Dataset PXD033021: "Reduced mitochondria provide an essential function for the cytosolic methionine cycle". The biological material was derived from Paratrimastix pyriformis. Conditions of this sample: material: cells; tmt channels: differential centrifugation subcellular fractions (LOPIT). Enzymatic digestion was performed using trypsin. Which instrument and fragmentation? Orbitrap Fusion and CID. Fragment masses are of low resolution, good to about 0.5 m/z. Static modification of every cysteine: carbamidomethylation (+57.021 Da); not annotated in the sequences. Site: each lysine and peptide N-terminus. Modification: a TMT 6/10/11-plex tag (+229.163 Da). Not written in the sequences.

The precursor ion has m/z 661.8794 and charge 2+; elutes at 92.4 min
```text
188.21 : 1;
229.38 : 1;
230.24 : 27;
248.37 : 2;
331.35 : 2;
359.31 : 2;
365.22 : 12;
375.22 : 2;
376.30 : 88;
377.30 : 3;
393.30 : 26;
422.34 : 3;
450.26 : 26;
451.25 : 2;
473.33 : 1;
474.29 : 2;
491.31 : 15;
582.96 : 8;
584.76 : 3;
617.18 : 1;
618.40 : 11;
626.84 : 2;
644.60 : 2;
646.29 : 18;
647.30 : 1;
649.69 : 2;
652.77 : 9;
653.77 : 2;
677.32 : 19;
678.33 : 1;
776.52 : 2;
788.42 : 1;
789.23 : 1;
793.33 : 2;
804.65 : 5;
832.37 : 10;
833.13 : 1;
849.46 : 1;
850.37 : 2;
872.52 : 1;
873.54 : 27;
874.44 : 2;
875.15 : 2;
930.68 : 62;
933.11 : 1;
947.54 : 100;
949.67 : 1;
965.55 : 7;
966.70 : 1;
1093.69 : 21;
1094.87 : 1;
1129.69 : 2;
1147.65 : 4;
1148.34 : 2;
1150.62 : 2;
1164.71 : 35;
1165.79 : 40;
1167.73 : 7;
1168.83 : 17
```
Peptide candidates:
1. YGPVWDK, 99%
PTMs: only the fixed ones
Chemical formula: C58[13C]8H97N11[15N]2O15
Precursor error: +0.5 ppm
Cleavages seen: 6 of 6
Observed mass: 1321.744 Da
Ion assignments: 359.31 -> y1-17 | 365.22 -> a1 | 376.30 -> y1 | 377.30 -> y1 isotope | 393.30 -> b1 | 422.34 -> a2 | 450.26 -> b2 | 451.25 -> b2 isotope | 491.31 -> y2 | 618.40 -> a4 | 646.29 -> b4 | 647.30 -> b4 isotope | 652.77 -> p-18^2 | 677.32 -> y3 | 678.33 -> y3 isotope | 776.52 -> y4 | 832.37 -> b5 | 873.54 -> y5 | 874.44 -> y5 isotope | 930.68 -> y6 | 947.54 -> b6